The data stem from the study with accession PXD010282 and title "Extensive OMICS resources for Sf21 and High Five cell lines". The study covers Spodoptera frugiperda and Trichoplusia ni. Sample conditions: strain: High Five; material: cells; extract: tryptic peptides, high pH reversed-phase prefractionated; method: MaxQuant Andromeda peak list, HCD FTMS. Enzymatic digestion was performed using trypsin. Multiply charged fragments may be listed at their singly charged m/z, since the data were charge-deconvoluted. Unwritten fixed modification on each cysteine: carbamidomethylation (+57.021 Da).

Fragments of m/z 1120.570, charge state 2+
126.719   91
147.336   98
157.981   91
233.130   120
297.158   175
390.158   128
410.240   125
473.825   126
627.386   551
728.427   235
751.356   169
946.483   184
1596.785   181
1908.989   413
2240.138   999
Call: YPAPAGGHADDTIFVTPAQLAK [0.60]
Neutral mass: 2239.125 Da
Peak annotations: {"y6": 627.386, "y7": 728.427, "y19": 1908.989, "b8": 751.356, "y19-NH3^2+": 946.483, "a2": 233.130, "prec": 2240.138, "PAQ internal": 297.158, "PAQL internal": 410.240}